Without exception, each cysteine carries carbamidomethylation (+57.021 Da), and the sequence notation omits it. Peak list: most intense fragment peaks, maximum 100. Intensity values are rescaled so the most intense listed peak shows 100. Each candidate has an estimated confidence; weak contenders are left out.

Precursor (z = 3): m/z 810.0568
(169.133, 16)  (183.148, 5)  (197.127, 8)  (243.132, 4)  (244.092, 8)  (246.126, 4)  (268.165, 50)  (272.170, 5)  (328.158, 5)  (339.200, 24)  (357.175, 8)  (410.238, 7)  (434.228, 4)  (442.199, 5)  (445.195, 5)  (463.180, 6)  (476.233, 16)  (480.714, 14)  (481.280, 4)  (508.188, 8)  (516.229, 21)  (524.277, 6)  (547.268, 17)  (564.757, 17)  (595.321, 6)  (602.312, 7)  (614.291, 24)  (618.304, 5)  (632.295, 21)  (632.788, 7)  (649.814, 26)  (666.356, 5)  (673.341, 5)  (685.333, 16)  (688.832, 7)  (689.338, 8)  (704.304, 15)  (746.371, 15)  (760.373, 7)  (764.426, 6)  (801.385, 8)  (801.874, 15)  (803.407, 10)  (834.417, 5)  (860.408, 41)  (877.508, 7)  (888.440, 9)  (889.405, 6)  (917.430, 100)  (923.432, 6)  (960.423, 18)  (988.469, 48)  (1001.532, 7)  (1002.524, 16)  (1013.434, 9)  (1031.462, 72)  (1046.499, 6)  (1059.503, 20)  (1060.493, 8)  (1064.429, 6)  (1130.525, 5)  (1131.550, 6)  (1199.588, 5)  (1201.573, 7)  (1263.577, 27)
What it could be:
#1 LCSM(ox)PVGGAAAPVAAAAGGGGAAAAEEK - very strong
Modifications: oxidation on M4
Formula: C100H166N30O36S2
Error: -1.5 ppm
Matched intensity: 56%
Cleavages seen: 16 of 27
Protein match: Large ribosomal subunit protein P2 (100118234, A0A7M7R037)
Organism: Nasonia vitripennis
Order taken from the database: L1-M4, P5-V6, G8-A10, P12-V13, A25-K28
Marked peaks: int PV-CO 169.13, int PV 197.13, a_2 246.13, int APV 268.17, int AAPV 339.20, int PVAAA 410.24, y_4 476.23, b_4 508.19, y_5 547.27, y_6 618.30, y_7 689.34, b_6 704.30, y_8 746.37, y_21 2+ 834.42, y_10 860.41, y_11 917.43, b_10 960.42, y_12 988.47, b_11 1031.46, y_13 1059.50, y_14 1130.53, y_15 1201.57

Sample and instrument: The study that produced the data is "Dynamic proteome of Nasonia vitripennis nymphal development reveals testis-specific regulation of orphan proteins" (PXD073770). The sample material stems from Nasonia vitripennis. The digesting enzyme was trypsin. The instrument used was Q Exactive HF.